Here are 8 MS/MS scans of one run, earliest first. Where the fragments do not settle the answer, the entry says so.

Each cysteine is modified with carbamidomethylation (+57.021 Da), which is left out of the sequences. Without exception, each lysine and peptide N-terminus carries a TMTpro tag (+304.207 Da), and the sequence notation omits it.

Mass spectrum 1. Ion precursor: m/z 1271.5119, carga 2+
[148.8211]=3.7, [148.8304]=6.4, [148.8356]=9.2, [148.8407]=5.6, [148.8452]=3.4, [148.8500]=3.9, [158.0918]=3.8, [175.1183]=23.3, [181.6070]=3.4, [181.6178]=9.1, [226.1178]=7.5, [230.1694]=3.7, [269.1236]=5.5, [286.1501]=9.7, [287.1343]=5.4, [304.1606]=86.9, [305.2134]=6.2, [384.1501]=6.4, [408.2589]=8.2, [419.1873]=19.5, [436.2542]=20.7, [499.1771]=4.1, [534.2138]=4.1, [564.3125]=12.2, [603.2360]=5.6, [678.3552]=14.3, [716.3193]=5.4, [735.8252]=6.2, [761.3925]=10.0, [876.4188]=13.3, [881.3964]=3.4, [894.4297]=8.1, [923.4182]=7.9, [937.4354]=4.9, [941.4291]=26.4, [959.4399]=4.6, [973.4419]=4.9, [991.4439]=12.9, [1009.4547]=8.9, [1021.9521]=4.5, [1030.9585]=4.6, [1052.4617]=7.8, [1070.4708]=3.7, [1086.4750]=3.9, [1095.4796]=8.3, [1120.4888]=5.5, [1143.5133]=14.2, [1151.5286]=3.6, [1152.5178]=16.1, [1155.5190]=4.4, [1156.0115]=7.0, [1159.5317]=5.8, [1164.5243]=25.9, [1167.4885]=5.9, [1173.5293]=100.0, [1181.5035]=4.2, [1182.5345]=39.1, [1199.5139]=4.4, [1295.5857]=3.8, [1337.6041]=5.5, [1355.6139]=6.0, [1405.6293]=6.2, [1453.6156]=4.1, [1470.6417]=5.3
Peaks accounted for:
304.1606	y2
941.4291	y8-H3PO4
175.1183	y1
436.2542	b1
419.1873	y3
678.3552	b3
876.4188	b5-H3PO4
991.4439	b6-H3PO4
564.3125	b2
761.3925	b4-H3PO4
286.1501	y2-H2O
408.2589	a1
226.1178	PQ internal
735.8252	y12-H3PO4++
305.2134	tag ion
1405.6293	b9-H3PO4
1355.6139	y11-H3PO4
603.2360	y5-H3PO4
1120.4888	b7-H3PO4
716.3193	y6-H3PO4
287.1343	y2-NH3
1470.6417	y12-H3PO4
534.2138	y4
158.0918	y1-NH3
Candidate peptides:
- MQNT(+79.97)DDEERPQLS(+79.97)DDER (0.99)
Mods: phosphorylation on T4 and phosphorylation on S13
Monoisotopic mass: 2541.0052 Da
Precursor mass error: +1.6 ppm
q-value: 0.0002
Taxon: Homo sapiens

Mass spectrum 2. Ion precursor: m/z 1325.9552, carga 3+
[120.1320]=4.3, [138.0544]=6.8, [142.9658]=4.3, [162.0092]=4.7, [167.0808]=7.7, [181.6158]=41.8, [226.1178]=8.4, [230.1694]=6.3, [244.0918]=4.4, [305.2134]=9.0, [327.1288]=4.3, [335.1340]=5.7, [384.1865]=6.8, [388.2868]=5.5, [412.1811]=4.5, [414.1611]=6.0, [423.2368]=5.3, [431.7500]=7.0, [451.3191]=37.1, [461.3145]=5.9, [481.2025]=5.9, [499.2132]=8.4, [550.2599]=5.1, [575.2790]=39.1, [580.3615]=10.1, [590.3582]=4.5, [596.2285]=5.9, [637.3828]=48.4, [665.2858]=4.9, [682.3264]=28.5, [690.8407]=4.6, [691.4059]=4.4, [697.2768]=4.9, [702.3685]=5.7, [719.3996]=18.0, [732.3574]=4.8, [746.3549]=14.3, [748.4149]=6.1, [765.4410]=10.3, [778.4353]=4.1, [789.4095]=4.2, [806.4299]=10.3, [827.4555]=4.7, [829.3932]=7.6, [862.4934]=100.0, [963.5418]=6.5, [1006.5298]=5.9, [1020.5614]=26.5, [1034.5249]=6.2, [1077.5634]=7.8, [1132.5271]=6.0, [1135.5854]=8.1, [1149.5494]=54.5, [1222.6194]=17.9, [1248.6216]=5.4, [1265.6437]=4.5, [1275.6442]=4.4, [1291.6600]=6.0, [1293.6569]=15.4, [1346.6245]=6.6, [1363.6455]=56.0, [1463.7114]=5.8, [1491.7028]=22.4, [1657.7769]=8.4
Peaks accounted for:
862.4934	y5
1363.6455	b9
1149.5494	b7
637.3828	y3
575.2790	b7++
451.3191	y1
682.3264	b9++
1020.5614	y7
1491.7028	b10
719.3996	b3
1222.6194	y9
1293.6569	y10
746.3549	b10++
765.4410	y4
806.4299	b4
580.3615	y2
305.2134	tag ion
499.2132	PSAQD internal
226.1178	QP internal
1657.7769	b12-H3PO4
1135.5854	y8
829.3932	b12-H3PO4++
431.7500	y5++
384.1865	PSAQ internal
1346.6245	b9-NH3
963.5418	y6
1034.5249	b6
748.4149	y4-NH3
1132.5271	b7-NH3
1006.5298	a6
461.3145	b1
1463.7114	a10
702.3685	b3-NH3
1248.6216	b8
423.2368	y5-NH3++
412.1811	PQGE internal
590.3582	b2
244.0918	DQ internal
691.4059	a3
1275.6442	y10-H2O
789.4095	b4-NH3
778.4353	a4
Candidate peptides:
- REESPMDVDQPS(+79.97)PSAQDTQSIASDGTPQGEK (0.95)
Mods: phosphorylation on S12
Monoisotopic mass: 3974.8338 Da
Precursor mass error: +2.5 ppm
Taxon: Homo sapiens

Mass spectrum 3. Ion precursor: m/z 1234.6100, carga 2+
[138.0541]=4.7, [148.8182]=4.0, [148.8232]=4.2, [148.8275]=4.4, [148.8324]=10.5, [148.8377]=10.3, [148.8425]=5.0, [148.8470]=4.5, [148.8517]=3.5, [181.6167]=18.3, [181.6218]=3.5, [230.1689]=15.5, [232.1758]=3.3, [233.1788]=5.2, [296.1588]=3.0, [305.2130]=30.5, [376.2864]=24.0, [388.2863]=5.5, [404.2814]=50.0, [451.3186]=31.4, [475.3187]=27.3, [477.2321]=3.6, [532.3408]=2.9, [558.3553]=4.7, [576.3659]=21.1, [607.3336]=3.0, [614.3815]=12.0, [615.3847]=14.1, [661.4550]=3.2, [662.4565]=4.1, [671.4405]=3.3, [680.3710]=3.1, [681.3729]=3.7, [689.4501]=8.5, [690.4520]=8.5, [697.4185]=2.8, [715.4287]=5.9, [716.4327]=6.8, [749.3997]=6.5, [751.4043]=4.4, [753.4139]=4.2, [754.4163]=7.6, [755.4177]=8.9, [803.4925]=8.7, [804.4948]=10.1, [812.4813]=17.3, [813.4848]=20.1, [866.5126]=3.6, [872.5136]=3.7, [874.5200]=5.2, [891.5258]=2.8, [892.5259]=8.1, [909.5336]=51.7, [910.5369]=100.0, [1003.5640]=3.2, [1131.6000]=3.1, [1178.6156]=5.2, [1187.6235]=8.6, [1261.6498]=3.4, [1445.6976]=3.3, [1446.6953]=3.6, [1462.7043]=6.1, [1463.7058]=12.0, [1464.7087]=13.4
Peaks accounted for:
909.5336	y5
404.2814	b1
451.3186	y1
305.2130	tag ion
475.3187	b2
376.2864	a1
576.3659	b3
812.4813	y4
614.3815	y2
803.4925	b5
689.4501	b4
715.4287	y3
558.3553	b3-H2O
872.5136	b6-H3PO4
671.4405	b4-H2O
661.4550	a4
296.1588	PPT internal
891.5258	y5-H2O
697.4185	y3-H2O
Candidate peptides:
- VATLNS(+79.97)EEESDPPTYK (0.60)
- VATLNSEEES(+79.97)DPPTYK (0.40)
The doubt is over which residue is modified.
Taxon: Homo sapiens

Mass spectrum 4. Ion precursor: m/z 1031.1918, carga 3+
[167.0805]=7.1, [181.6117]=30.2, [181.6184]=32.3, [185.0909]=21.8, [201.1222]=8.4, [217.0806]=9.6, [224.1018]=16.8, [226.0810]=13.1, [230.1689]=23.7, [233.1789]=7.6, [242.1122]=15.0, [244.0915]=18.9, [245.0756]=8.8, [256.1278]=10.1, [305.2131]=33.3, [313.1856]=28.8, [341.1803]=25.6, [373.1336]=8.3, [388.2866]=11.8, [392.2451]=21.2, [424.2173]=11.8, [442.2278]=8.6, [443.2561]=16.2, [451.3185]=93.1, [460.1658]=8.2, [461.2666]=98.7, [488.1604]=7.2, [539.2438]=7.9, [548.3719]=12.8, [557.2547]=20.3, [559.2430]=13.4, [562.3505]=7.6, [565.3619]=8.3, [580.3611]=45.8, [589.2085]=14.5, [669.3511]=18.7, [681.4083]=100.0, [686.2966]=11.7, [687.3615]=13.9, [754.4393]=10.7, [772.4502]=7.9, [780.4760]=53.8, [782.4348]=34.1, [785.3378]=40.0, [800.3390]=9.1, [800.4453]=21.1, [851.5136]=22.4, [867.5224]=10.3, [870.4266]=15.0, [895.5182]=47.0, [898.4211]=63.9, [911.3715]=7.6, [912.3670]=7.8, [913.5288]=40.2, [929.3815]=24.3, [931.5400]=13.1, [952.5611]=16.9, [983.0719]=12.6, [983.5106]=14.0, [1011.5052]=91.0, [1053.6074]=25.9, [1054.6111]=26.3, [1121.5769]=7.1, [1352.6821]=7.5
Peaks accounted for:
681.4083	y3
461.2666	b2-H3PO4
451.3185	y1
1011.5052	b6
898.4211	b5
780.4760	y4
580.3611	y2
913.5288	b6-H3PO4
785.3378	b4
305.2131	tag ion
1054.6111	y7 isotope
1053.6074	y7
341.1803	PSGV internal
851.5136	y5
185.0909	PS internal
392.2451	b1
800.4453	b5-H3PO4
557.2547	PSGVTD internal
244.0915	EN internal
952.5611	y6
224.1018	PSG-H2O internal
870.4266	a5
242.1122	PSG internal
983.5106	a6
687.3615	b4-H3PO4
559.2430	b2
226.0810	EN-H2O internal
217.0806	TD internal
245.0756	DE internal
442.2278	PSGVT internal
201.1222	VT internal
373.1336	ENE internal
460.1658	TDEN internal
562.3505	y2-H2O
488.1604	DENE internal
167.0805	PS-H2O internal
Candidate peptides:
- SS(+79.97)PELLPSGVTDENEVTTAVTEK (0.98)
Mods: phosphorylation on S2
Monoisotopic mass: 3090.5507 Da
Precursor mass error: +0.9 ppm
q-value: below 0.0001
Taxon: Homo sapiens

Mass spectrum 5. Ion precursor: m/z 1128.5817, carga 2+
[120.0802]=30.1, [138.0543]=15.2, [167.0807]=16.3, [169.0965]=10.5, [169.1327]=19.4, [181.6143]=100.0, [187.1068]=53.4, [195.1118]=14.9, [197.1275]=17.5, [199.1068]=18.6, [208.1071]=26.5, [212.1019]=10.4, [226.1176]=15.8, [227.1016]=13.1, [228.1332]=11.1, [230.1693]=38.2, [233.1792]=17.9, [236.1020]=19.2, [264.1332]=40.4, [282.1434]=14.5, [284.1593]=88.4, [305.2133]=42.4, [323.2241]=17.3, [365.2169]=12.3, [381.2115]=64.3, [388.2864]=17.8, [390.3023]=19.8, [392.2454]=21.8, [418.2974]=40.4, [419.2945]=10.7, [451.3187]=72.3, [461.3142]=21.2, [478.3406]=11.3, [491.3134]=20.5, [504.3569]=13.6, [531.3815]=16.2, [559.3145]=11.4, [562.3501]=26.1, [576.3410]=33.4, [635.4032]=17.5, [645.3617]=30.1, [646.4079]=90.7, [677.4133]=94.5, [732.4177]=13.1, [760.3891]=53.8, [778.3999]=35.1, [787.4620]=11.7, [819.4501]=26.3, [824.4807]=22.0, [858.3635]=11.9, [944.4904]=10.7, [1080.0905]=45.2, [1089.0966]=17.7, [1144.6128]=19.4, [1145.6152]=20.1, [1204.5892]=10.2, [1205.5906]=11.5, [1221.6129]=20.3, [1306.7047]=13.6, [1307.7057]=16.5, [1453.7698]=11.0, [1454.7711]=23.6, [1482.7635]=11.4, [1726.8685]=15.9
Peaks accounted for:
677.4133	y3
451.3187	y1
760.3891	b4-H3PO4
305.2133	tag ion
576.3410	b2
120.0802	immonium F
645.3617	b3-H3PO4
562.3501	y2-H2O
824.4807	y4
461.3142	b1
1221.6129	b8-H3PO4
858.3635	b4
559.3145	b2-NH3
Candidate peptides:
- RDS(+79.97)DSFLNIFPEK (0.75)
- RDSDS(+79.97)FLNIFPEK (0.20)
The doubt is over which residue is modified.
Taxon: Homo sapiens

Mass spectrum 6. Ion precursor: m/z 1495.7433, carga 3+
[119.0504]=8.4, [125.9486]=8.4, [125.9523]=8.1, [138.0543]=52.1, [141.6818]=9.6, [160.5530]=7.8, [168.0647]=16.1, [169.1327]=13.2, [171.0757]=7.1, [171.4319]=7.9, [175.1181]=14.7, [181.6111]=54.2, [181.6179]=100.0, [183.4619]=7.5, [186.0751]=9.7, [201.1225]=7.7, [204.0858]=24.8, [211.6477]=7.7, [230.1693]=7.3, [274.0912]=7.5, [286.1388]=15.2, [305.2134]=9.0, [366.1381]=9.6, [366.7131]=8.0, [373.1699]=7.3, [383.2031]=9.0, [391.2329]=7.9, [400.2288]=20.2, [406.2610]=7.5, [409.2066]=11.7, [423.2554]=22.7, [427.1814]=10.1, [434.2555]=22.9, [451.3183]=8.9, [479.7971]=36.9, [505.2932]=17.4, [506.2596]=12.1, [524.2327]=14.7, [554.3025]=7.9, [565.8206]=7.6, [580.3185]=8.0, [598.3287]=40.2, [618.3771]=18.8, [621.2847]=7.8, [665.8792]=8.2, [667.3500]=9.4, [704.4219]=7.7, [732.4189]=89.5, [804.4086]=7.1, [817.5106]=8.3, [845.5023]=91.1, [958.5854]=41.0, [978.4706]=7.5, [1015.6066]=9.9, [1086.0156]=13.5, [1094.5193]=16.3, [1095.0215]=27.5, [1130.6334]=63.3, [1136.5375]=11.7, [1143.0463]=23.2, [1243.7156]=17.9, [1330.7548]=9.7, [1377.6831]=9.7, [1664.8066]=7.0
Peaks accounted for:
845.5023	b5
732.4189	b4
1130.6334	b8
958.5854	b6
598.3287	y5
1095.0215	y20-H3PO4++ isotope
1143.0463	y21-H3PO4++
434.2555	b1
400.2288	y3
618.3771	b3
1243.7156	b9
505.2932	b2
1094.5193	y20-H3PO4++
286.1388	IGD internal
175.1181	y1
524.2327	PPVDD internal
506.2596	PPPVD internal
409.2066	PPVD internal
1136.5375	y11-H3PO4
427.1814	PVDD internal
1015.6066	b7
1377.6831	y13-H3PO4
1330.7548	b10
667.3500	y6-H3PO4
305.2134	tag ion
383.2031	y3-NH3
817.5106	a5
580.3185	y5-H2O
391.2329	PVPP internal
621.2847	PPPVDD internal
201.1225	IS internal
704.4219	a4
406.2610	a1
978.4706	y9-H3PO4
373.1699	GDIS internal
804.4086	y7-H3PO4
1664.8066	y15-H3PO4
Candidate peptides:
- EALNIIGDISTSTVSTPVPPPVDDTWLQSASSHS(+79.97)PTPQR (0.95)
Mods: phosphorylation on S34
Monoisotopic mass: 4484.2073 Da
Precursor mass error: +0.2 ppm
Taxon: Homo sapiens

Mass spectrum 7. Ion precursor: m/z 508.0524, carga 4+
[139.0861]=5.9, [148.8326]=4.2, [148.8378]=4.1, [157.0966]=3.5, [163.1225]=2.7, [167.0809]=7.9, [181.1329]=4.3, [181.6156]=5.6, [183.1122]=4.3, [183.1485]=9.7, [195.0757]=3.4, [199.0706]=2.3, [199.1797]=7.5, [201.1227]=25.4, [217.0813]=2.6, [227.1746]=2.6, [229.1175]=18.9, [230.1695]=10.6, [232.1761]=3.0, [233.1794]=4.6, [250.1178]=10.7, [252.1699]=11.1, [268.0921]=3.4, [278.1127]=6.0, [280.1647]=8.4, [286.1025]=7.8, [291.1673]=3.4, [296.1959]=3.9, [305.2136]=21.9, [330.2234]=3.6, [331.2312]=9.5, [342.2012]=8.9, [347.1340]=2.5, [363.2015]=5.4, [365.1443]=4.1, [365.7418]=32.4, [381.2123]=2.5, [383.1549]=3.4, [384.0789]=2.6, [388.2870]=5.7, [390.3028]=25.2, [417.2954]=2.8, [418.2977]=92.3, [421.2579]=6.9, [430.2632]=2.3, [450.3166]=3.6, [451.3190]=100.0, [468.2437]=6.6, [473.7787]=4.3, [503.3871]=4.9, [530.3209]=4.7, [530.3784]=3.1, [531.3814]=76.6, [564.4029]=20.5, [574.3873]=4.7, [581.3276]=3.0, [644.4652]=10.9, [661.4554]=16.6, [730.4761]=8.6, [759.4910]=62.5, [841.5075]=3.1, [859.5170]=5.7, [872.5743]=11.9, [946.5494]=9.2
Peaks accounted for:
451.3190	y1
418.2977	b1
531.3814	b2
759.4910	b4
365.7418	y4-H3PO4++
201.1227	IS internal
390.3028	a1
305.2136	tag ion
564.4029	y2
229.1175	LD internal
661.4554	y3
872.5743	b5
644.4652	b3
331.2312	y3++
946.5494	y6-H3PO4
342.2012	ILD internal
730.4761	y4-H3PO4
199.1797	IL-CO internal
859.5170	y5-H3PO4
503.3871	a2
530.3209	y7-H3PO4++
473.7787	y6-H3PO4++
183.1122	IS-H2O internal
217.0813	SE internal
384.0789	SES(+79.97) internal
227.1746	IL internal
199.0706	SE-H2O internal
430.2632	y5-H3PO4++
Candidate peptides:
- IILDLISES(+79.97)PIK (0.99)
Mods: phosphorylation on S9
Monoisotopic mass: 2028.1769 Da
Precursor mass error: +1.8 ppm
Taxon: Homo sapiens

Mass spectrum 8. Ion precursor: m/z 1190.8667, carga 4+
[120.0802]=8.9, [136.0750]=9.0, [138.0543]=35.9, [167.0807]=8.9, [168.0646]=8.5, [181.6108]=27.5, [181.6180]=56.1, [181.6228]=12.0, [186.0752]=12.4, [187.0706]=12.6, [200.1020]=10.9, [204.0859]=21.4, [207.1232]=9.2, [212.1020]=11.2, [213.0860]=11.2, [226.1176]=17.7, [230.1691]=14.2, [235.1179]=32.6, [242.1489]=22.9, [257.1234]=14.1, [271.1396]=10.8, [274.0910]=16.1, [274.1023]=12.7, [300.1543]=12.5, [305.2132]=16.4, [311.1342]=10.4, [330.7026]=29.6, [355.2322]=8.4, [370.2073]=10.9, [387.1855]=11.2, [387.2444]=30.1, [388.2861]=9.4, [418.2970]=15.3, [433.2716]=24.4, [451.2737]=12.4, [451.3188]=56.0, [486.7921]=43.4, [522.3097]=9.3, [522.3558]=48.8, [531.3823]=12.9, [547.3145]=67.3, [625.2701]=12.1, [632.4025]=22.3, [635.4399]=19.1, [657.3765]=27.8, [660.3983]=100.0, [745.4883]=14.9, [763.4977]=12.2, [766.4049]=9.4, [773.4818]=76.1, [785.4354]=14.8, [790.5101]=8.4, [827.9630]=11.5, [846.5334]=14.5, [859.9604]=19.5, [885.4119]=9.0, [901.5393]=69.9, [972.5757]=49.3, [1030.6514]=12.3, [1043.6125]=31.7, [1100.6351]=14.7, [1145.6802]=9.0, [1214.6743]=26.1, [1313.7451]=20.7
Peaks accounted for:
660.3983	b3
773.4818	b4
901.5393	b5
547.3145	b2
451.3188	y1
972.5757	b6
522.3558	y2
235.1179	PH internal
1043.6125	b7
1214.6743	b9
433.2716	b1
242.1489	LQ internal
632.4025	a3
1313.7451	b10
859.9604	y12++
635.4399	y3
305.2132	tag ion
745.4883	y4-H2O
1100.6351	b8
846.5334	y5-CH4SO
257.1234	QQ internal
274.1023	SGE internal
187.0706	GE internal
300.1543	GEL internal
1030.6514	y7-CH4SO
763.4977	y4
625.2701	PHFQD internal
827.9630	y12-CH4SO++
387.1855	SGEL internal
213.0860	DP internal
370.2073	LQQ internal
200.1020	QA internal
271.1396	QAA internal
207.1232	PH-CO internal
1145.6802	y8-CH4SO
120.0802	immonium F
355.2322	LLQ internal
Candidate peptides:
- QNLLQAAGNVGQASGELLQQIGESDTDPHFQDALM(+15.99)QLAK (0.90)
Mods: oxidation on M35
Monoisotopic mass: 4759.4372 Da
Precursor mass error: +0.1 ppm
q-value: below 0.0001
Taxon: Homo sapiens

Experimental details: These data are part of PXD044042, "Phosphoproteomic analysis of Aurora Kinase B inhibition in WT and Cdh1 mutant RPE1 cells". Sample source (organism): Homo sapiens. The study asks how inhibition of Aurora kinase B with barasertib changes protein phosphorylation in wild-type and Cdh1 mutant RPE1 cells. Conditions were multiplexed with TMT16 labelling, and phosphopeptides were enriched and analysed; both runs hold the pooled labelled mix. The sample: strain: RPE1; material: cells; tmt mix: wild type and Cdh1 mutant, barasertib and untreated. The enzyme used for digestion was trypsin. Acquired on Orbitrap Eclipse with HCD.